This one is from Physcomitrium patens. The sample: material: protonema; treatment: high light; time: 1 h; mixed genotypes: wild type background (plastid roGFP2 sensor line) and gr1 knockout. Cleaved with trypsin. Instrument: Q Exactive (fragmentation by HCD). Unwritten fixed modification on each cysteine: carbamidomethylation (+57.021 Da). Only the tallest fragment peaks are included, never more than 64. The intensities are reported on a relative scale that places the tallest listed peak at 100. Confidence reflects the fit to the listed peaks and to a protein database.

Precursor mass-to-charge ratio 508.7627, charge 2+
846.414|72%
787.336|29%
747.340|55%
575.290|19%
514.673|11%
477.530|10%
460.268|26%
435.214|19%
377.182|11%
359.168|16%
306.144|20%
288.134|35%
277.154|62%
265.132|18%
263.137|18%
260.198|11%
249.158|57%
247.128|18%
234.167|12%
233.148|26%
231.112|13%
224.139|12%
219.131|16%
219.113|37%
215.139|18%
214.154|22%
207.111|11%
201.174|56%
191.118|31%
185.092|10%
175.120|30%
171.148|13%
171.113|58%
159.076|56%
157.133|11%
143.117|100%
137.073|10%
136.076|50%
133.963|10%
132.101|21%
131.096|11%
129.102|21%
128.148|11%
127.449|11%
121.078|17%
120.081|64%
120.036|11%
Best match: AVVGDDWVR
Confidence: 98%
PTMs: none | Error: +2.1 ppm | Share of listed intensity explained: 28% | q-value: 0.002 | From protein: Exocyst subunit Exo70 family protein (LOC112283495, A0A7I4DX76) | Residues the ladder does not order: A1-V2, G4-D5, W7-V8
Ion assignments: a2 at 143.117, b2 at 171.113, y1 at 175.120, y3 at 460.268, y4 at 575.290, y6 at 747.340, y7 at 846.414